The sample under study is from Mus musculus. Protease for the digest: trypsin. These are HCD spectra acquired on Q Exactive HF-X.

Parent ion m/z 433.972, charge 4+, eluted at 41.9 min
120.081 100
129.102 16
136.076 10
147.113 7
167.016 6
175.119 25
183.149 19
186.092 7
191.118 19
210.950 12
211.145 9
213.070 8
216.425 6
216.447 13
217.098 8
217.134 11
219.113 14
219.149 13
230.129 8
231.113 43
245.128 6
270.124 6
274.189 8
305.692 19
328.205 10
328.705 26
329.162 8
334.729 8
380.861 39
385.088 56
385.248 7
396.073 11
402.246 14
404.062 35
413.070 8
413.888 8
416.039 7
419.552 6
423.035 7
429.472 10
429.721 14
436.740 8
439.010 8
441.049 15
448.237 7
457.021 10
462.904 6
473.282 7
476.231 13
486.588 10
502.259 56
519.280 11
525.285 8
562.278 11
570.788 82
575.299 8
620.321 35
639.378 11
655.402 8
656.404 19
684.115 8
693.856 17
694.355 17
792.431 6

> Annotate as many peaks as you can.
y1 +R (175.119), y2 +V (274.189), y4 +GA (402.246), y5 +A (473.282), y8++ +REN (436.740), y9++ +M (502.259), y10++ +H (570.788), y10+++ (380.861), y11++ +V (620.321), y11+++ (413.888), y12++ +F (693.856), y12+++ (462.904), y13+++ +A (486.588), y10-NH3++ (562.278), b3-H2O (329.162), b4-H2O (476.231), b5-H2O (575.299), parent-H2O++++ (429.472), parent-NH3++++ (429.721), internal FA-CO (191.118), internal FA (219.113), imm(F) (120.081), y12++ isotope (694.355)

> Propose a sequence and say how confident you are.
QFAFVHMRENAGAVR
Match confidence: 99%
Other candidates: none